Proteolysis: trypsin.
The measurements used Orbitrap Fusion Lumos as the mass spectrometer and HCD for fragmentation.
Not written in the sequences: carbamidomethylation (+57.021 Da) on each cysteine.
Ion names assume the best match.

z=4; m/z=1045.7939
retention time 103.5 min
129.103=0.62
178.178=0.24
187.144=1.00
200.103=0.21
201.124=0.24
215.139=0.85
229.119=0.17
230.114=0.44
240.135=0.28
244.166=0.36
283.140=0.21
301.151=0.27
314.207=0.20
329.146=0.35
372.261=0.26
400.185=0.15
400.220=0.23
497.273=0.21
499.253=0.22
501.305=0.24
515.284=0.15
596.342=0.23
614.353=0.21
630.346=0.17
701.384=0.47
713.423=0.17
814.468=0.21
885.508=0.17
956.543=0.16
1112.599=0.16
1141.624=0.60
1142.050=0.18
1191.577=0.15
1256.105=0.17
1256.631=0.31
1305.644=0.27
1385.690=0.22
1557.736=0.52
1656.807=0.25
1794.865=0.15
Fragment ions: 129.103 -> y1-H2O, 187.144 -> a2, 200.103 -> internal AQ, 201.124 -> internal VT, 215.139 -> b2, 229.119 -> internal VE, 230.114 -> internal TQ, 244.166 -> y2, 283.140 -> internal VNS-H2O, 301.151 -> internal VNS, 314.207 -> b3, 329.146 -> internal AQE, 372.261 -> y3, 400.185 -> internal AQEA, 400.220 -> internal VNSV, 497.273 -> b5-H2O, 501.305 -> y4, 515.284 -> b5, 596.342 -> b6-H2O, 614.353 -> b6, 630.346 -> y5, 701.384 -> y6, 713.423 -> b7, 814.468 -> y7, 885.508 -> y8, 956.543 -> y9, 1112.599 -> b11, 1141.624 -> y11, 1385.690 -> y13, 1557.736 -> y15, 1656.807 -> y16
First choice: TLVNSVVAQEAVTQIVEVGTM(+15.99)VTHVGDEN(+0.98)GQAAIAEEKPK with an M+1 precursor
Probability: 0.90
Could also be: -
Chemical formula: C178H296N48O65S
Monoisotopic mass: 4178.1053 Da
Measured neutral mass: 4179.146 Da (M+1 peak)